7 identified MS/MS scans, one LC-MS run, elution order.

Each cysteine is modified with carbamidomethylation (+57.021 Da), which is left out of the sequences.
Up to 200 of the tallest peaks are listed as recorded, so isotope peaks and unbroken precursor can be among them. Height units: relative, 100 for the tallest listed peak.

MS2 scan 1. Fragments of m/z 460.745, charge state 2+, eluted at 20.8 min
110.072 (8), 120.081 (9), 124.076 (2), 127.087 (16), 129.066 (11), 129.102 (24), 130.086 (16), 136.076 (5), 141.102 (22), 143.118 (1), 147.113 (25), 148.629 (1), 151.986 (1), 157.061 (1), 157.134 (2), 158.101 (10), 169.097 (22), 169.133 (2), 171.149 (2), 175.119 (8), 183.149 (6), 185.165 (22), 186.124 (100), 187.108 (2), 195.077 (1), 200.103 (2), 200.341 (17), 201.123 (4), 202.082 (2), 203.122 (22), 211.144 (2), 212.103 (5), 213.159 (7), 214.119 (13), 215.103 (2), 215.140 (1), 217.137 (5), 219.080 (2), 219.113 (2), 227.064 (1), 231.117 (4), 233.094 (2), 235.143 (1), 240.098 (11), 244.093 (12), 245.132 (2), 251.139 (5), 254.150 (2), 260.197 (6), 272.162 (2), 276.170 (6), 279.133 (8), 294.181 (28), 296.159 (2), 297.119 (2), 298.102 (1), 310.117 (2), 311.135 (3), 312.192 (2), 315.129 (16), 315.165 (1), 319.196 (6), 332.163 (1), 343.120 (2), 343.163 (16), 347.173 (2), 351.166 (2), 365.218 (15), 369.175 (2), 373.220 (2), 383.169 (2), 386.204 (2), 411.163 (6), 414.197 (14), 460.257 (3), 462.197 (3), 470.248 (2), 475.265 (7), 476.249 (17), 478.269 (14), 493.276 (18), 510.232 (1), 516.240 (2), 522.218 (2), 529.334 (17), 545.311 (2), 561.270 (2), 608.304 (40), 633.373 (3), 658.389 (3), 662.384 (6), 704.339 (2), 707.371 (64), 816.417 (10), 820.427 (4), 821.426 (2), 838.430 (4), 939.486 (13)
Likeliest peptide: NVVDQAFK
Confidence: high, 99%
Close rivals: none close
Elemental formula: C41H65N11O13; Bonds covered: 6 of 7; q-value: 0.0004; Species: Apis mellifera
Annotated peaks: 186.124 a2, 707.371 y6, 608.304 y5, 294.181 y2, 147.113 y1, 129.102 y1-18, 493.276 y4, 476.249 y4-17, 315.129 internal DQA, 343.163 internal VDQ, 130.086 y1-17, 365.218 y3, 414.197 internal VDQA, 214.119 b2, 244.093 internal DQ, 120.081 immonium F, 475.265 y4-18, 276.170 y2-18, 462.197 internal DQAF, 200.103 internal QA, 187.108 internal VD-28, 347.173 internal QAF, 215.103 internal VD, 296.159 b3-17, 219.113 internal AF

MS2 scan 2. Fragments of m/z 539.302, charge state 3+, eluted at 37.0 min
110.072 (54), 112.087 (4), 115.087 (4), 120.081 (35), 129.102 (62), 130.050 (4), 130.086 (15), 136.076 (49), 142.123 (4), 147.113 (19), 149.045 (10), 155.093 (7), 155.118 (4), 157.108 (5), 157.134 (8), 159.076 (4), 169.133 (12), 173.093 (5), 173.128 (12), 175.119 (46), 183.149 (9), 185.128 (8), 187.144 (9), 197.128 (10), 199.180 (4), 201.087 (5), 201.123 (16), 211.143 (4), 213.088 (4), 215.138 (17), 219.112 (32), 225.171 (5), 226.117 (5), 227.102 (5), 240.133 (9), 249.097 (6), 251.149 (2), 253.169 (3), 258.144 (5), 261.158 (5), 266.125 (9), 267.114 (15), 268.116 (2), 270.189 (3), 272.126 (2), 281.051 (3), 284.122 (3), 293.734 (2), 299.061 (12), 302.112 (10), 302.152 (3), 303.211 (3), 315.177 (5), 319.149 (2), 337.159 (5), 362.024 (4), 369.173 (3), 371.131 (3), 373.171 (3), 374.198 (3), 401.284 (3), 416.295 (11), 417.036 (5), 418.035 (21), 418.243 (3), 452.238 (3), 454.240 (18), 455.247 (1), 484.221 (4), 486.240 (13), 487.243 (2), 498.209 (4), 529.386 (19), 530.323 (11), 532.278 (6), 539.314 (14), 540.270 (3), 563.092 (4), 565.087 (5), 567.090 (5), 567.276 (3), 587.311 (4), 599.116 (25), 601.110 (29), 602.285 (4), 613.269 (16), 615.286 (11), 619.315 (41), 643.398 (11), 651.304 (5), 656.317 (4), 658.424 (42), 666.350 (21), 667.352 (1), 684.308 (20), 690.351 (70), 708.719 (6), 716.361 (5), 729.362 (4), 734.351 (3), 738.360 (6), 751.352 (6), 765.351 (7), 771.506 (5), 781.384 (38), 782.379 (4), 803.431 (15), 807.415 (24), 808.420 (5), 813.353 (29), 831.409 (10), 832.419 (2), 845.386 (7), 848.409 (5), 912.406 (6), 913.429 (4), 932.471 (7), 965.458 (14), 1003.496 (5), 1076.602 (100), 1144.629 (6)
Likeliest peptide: LTEKDEEIEIIRK
Confidence: fairly high, 90%
Close rivals: none close
Elemental formula: C70H122N18O25; Bonds covered: 9 of 12; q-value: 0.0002; Species: Apis mellifera
Annotated peaks: 129.102 y1-18, 658.424 y5, 147.113 y1, 529.386 y4, 215.138 b2, 130.086 y1-17, 416.295 y3, 197.128 b2-18, 187.144 a2, 845.386 b7, 1144.629 y9, 771.506 y6, 112.087 immonium R-17, 587.311 b5, 303.211 y2

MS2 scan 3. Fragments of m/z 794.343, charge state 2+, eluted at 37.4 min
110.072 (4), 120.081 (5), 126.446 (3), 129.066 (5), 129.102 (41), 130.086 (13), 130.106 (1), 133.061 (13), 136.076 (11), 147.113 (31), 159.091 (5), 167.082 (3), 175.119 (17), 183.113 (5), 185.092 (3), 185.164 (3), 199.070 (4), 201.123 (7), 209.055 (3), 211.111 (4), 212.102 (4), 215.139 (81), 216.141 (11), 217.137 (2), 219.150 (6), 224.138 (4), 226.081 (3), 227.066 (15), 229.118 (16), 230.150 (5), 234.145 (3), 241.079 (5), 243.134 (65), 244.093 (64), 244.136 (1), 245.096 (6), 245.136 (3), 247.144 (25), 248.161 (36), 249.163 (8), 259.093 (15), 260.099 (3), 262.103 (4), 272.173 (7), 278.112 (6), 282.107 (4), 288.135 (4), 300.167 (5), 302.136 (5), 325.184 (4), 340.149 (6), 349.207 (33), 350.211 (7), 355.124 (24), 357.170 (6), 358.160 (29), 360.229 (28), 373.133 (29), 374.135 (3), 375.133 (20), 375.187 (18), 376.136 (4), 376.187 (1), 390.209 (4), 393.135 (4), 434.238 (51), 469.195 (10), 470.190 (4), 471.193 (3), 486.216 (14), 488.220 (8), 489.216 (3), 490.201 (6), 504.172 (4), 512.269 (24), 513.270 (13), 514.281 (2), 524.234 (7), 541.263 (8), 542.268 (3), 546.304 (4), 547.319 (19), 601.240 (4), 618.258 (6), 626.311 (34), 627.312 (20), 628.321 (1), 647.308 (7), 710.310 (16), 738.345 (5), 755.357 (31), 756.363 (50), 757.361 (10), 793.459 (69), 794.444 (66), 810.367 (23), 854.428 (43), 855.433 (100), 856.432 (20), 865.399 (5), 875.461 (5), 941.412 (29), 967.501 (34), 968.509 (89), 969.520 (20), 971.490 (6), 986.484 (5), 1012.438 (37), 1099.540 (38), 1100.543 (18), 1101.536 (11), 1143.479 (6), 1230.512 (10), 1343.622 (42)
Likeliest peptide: LDESMAMYEQSQR
Confidence: fairly high, 90%
Close rivals: none close
Elemental formula: C64H102N18O25S2; Bonds covered: 9 of 12; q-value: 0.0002; Species: Apis mellifera
Annotated peaks: 1012.438 y8, 941.412 y7, 358.160 b3, 810.367 y6, 175.119 y1, 229.118 b2, 136.076 immonium Y, 1230.512 y10, 647.308 y5, 201.123 a2, 1143.479 y9, 340.149 b3-18, 390.209 y3, 211.111 b2-18

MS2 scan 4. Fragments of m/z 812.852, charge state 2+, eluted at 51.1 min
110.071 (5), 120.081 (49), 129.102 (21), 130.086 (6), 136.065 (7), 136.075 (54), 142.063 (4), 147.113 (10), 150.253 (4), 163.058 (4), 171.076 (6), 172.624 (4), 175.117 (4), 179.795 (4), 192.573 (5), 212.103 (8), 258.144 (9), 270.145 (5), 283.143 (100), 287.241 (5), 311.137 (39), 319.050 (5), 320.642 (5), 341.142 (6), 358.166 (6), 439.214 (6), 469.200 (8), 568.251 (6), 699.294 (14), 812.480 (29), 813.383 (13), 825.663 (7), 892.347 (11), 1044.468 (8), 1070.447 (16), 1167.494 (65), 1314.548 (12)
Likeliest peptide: YFFPNEQMEYEK
Confidence: high, 99%
Close rivals: none close
Elemental formula: C76H101N15O23S; Bonds covered: 7 of 11; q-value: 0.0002; Species: Apis mellifera
Annotated peaks: 283.143 a2, 1167.494 y9, 136.075 immonium Y, 120.081 immonium F, 311.137 b2, 129.102 y1-18, 1070.447 y8, 699.294 y5, 1314.548 y10, 147.113 y1, 258.144 y2-18, 469.200 internal PNEQ, 341.142 internal PNE, 568.251 y4, 439.214 y3, 130.086 y1-17

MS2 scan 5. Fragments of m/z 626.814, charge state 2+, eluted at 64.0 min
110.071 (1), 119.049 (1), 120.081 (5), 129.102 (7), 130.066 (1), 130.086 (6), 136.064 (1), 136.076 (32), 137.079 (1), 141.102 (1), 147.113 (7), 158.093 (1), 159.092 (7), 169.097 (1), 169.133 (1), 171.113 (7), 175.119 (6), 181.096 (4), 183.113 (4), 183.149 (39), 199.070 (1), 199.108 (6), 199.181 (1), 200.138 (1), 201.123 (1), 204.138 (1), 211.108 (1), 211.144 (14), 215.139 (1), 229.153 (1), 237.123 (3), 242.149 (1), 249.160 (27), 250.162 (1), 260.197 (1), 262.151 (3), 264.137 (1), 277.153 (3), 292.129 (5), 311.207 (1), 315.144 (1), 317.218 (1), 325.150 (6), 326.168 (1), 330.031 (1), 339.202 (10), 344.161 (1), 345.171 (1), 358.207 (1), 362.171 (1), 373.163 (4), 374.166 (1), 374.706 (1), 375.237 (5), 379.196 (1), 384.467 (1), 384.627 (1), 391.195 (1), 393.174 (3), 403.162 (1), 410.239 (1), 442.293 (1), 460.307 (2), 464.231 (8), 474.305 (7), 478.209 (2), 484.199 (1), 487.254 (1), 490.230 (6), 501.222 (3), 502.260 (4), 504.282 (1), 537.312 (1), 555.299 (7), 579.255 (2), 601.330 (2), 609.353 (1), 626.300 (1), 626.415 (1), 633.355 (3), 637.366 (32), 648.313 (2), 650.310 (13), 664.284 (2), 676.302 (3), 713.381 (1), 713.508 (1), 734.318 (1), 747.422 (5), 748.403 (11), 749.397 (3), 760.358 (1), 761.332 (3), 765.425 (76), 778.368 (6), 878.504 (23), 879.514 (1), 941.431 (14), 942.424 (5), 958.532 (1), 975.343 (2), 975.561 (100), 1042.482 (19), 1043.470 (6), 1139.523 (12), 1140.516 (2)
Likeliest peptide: IPTYQWWMK
Confidence: high, 99%
Close rivals: none close
Elemental formula: C62H85N13O13S; Bonds covered: 7 of 8; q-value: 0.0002
Annotated peaks: 183.149 a2, 136.076 immonium Y, 1042.482 y7, 941.431 y6, 211.144 b2, 650.310 y4, 1139.523 y8, 464.231 y3, 147.113 y1, 159.092 immonium W, 129.102 y1-18, 778.368 y5, 130.086 y1-17, 490.230 internal PTYQ, 676.302 internal PTYQW, 393.174 internal TYQ, 501.222 internal QWW, 579.255 internal TYQW, 478.209 internal YQW, 664.284 internal YQWW, 344.161 internal PTY-18, 362.171 internal PTY, 137.079 immonium Y 13C

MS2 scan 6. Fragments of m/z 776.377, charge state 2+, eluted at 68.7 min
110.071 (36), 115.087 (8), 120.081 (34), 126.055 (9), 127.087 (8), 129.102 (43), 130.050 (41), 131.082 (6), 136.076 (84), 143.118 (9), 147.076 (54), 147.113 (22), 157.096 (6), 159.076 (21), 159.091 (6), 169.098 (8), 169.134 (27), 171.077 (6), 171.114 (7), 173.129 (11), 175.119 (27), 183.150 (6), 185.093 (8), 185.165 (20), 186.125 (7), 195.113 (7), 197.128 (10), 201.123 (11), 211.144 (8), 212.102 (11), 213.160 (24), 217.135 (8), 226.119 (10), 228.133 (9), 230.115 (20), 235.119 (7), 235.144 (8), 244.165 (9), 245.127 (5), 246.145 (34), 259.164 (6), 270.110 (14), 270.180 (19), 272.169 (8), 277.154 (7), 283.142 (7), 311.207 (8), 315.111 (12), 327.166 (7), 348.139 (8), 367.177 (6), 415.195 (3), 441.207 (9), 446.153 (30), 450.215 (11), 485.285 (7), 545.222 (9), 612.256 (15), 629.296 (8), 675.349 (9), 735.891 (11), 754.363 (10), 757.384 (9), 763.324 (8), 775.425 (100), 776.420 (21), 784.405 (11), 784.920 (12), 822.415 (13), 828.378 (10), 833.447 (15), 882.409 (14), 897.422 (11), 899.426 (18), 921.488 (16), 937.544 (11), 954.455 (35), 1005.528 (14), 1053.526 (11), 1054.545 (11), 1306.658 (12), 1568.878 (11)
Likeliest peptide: QTADNVAQAMLYVQ
Confidence: fairly high, 90%
Close rivals: none close
Elemental formula: C66H106N18O23S; Bonds covered: 6 of 13; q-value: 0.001; Species: Apis mellifera
Annotated peaks: 136.076 immonium Y, 147.076 y1, 130.050 y1-17, 246.145 y2, 230.115 b2, 899.426 b9, 612.256 b6-17, 882.409 b9-17, 1005.528 y9-17, 212.102 b2-18, 828.378 b8, 228.133 y2-18, 629.296 b6, 283.142 b3-18

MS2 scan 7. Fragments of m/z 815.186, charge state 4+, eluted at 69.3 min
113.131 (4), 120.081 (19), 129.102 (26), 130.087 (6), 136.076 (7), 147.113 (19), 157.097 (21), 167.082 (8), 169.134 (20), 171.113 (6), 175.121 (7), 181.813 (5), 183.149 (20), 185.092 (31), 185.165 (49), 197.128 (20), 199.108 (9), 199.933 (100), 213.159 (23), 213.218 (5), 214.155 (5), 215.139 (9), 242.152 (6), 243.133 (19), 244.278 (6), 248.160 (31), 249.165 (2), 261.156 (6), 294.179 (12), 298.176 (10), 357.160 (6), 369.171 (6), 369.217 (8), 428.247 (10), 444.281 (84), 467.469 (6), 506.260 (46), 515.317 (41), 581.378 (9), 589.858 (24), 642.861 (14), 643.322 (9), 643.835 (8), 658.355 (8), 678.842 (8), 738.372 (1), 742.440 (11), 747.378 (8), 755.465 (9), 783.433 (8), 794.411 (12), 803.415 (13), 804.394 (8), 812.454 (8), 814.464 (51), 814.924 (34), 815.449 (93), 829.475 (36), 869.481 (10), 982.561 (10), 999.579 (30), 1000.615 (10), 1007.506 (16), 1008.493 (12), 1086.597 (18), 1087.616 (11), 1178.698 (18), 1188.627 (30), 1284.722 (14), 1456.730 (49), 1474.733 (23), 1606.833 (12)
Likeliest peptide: GGGTWKPHVSPISSTLPSPSPTSGLSNIAPVTK
Confidence: fairly high, 90%
Close rivals: none close
Elemental formula: C145H233N39O46; Bonds covered: 10 of 32; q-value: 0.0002; Species: Apis mellifera
Annotated peaks: 444.281 y4, 515.317 y5, 829.475 y8, 248.160 y2, 999.579 y10, 129.102 y1-18, 1474.733 b15-18, 147.113 y1, 1007.506 b10, 642.861 y13(2+), 1284.722 y13, 803.415 b16(2+), 794.411 b16-18(2+), 742.440 y7, 428.247 internal LSNI, 298.176 internal SPI, 982.561 y10-17, 812.454 y8-17, 643.835 b13-18(2+), 130.087 y1-17, 249.165 y2 13C, 738.372 b15-17(2+)

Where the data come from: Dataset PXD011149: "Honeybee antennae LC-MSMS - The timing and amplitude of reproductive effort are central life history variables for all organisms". Sample organism: Apis mellifera. For digestion, trypsin was used. Instrument: Q Exactive.